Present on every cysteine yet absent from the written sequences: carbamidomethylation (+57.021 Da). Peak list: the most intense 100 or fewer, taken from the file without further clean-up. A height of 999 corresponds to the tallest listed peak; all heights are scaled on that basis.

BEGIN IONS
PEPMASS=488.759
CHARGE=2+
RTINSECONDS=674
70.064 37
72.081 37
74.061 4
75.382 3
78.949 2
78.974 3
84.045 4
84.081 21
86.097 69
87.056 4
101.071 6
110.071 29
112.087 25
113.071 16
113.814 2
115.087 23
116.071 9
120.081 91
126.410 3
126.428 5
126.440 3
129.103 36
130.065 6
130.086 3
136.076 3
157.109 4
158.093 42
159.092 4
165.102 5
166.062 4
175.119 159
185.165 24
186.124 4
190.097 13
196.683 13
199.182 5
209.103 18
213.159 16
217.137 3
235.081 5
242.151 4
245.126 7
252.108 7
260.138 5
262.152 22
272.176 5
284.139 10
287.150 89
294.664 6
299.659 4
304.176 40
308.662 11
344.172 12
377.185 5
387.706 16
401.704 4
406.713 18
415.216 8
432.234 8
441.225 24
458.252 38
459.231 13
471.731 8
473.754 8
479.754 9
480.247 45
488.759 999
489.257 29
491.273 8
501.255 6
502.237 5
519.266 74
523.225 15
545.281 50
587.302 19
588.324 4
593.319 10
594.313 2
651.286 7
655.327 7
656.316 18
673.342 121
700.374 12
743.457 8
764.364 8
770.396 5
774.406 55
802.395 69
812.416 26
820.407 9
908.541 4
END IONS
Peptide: FRQSPWR (high)
Modifications: none
Protein: Uncharacterized protein (SMACR_08662, A0A8S8ZLD6)
Residues: 234-240
Species: Sordaria macrospora
Precursor neutral mass: 975.503 Da
Residues the ladder does not order: F1-R2
Fragment assignments:
mz,ion
70.064,immonium P
84.045,immonium Q-NH3
101.071,immonium Q
112.087,immonium R-NH3
120.081,immonium F
157.109,y1-H2O
158.093,y1-NH3
159.092,immonium W
175.119,y1
260.138,b4 2+
284.139,internal PW
287.150,b2-NH3
299.659,b5-H2O 2+
304.176,b2
308.662,b5 2+
344.172,y2-NH3
401.704,b6 2+
406.713,y6-NH3 2+
415.216,b3-NH3
432.234,b3
441.225,y3-NH3
458.252,y3
479.754,p-H2O 2+
480.247,p-NH3 2+
488.759,p 2+
489.257,p 2+ 13C
491.273,a4
501.255,b4-H2O
502.237,b4-NH3
519.266,b4
545.281,y4
655.327,y5-H2O
656.316,y5-NH3
673.342,y5
774.406,a6
802.395,b6
812.416,y6-NH3

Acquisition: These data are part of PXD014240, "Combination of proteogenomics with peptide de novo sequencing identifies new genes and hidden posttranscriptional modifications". The sample was sourced from Sordaria macrospora. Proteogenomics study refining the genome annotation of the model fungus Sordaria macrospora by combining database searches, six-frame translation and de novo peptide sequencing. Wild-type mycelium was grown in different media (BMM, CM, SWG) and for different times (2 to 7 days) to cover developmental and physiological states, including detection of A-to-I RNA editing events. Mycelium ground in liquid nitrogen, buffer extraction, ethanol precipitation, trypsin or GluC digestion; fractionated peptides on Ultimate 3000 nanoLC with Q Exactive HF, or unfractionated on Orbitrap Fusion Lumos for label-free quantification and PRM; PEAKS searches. Sample conditions: strain: R19027 (wild type); genotype: wild type; genome: PRJNA391581; material: mycelium; time: 7 days; medium: BMM liquid medium; method: trypsin digestion, pH 8. The protein sample was treated with trypsin for digestion.